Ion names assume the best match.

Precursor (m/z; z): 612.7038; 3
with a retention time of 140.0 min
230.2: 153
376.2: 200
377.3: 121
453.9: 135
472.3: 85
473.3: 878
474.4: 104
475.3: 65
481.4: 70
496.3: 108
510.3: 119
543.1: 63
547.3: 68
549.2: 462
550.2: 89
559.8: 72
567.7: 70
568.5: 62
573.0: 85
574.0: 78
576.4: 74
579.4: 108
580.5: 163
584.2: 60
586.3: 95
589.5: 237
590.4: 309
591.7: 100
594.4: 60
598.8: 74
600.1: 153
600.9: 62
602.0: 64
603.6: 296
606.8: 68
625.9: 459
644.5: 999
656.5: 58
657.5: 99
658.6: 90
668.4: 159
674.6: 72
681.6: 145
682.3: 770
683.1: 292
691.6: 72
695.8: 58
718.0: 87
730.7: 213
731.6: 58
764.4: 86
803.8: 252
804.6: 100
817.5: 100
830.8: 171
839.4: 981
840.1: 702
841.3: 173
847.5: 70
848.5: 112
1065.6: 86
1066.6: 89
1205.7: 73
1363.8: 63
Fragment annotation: y1 +K[TMT6plex] 376.2, y2 +P 473.3, y3 +I 586.3, y4 +A 657.5, y5 +C[Carbamidomethyl] 817.5, y7^2 +K[TMT6plex]L 644.5, y9^2 +GD 730.7, b3 +[TMT6plex]-FGD 549.2, b4^2 +K[TMT6plex] 453.9, b5^2 +L 510.3, b6^2 +C[Carbamidomethyl] 590.4, b7^2 +A 625.9, b8 +I 1363.8, b8^2 682.3, p-H2O^3 606.8, y2 iso1 474.4, b3 iso1 550.2
Sequence: [TMT6plex]-FGDK[TMT6plex]LC[Carbamidomethyl]AIPK[TMT6plex], 99%
Modifications: a TMT 6/10/11-plex tag on the N-terminus, a TMT 6/10/11-plex tag on K4, carbamidomethylation on C6 and a TMT 6/10/11-plex tag on K10
Formula: C76[13C]12H145N16[15N]3O20S
Calculated monoisotopic mass: 1835.0948 Da
Intensity explained: 44%
Cleavages seen: 8 of 9
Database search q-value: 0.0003
Protein: Albumin (Alb, P02770)
Species: Rattus norvegicus
Precursor neutral mass: 1835.090 Da
Cleavage: one end was not made by the enzyme

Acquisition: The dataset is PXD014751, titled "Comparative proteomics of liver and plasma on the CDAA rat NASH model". The material is from Rattus norvegicus. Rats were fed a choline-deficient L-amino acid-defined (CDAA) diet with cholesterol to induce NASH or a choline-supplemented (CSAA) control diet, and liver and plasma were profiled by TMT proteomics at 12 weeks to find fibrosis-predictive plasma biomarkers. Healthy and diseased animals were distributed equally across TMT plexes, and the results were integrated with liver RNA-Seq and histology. The sample: strain: Han Wistar (RjHan:WI); time: 12 weeks on diet; diet: CDAA and CSAA animals mixed in one TMT plex. The protease used was trypsin. Fragment spectra were generated by CID and measured on Orbitrap Fusion Lumos. Low-resolution MS/MS; allow 0.5 m/z on fragment masses.